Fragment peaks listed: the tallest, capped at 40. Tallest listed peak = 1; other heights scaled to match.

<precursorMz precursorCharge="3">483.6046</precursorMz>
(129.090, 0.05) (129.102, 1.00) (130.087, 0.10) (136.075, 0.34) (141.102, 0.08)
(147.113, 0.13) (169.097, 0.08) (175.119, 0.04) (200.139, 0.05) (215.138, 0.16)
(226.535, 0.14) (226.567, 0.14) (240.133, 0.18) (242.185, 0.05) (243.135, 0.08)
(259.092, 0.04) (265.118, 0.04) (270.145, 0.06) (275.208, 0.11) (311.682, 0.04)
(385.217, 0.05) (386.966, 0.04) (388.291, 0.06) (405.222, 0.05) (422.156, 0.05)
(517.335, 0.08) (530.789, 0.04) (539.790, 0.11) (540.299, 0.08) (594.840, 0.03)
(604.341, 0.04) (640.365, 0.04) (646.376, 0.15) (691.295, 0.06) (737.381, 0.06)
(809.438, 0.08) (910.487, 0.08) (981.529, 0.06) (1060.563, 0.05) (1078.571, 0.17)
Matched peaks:
147.11: y(1) +K
275.21: y(2) +K
388.29: y(3) +I
517.34: y(4) +E
646.38: y(5) +E
809.44: y(6) +Y
405.22: y(6)++
910.49: y(7) +T
981.53: y(8) +A
1078.57: y(9) +P
539.79: y(9)++
243.14: b(2) +LE
640.37: b(6)
129.10: y(1)-H2O
130.09: y(1)-NH3
1060.56: y(9)-H2O
530.79: y(9)-H2O++
594.84: y(10)-H2O++
311.68: b(6)-H2O++
215.14: a(2)
141.10: internal PA-CO
169.10: internal PA
242.19: internal IK
259.09: internal EE
265.12: internal TY
270.15: internal PAT
422.16: internal YEE
691.30: internal PATYEE
136.08: imm(Y)
Putative peptide: LEKPATYEEIKK
Confidence in the match: 99%
Also possible: n/a
Mods: none
Chemical formula: C66H109N15O21
Monoisotopic mass: 1447.7922 Da
Precursor mass error: -0.2 ppm
Share of listed intensity explained: 80%
Neutral mass: 1447.792 Da
Order not fixed by the main ion series: L1-E2

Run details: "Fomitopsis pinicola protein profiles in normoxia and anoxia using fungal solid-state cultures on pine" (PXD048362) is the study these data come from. Source species: Fomitopsis pinicola. Enzyme used for proteolysis: trypsin. Which instrument? Orbitrap Exploris 480.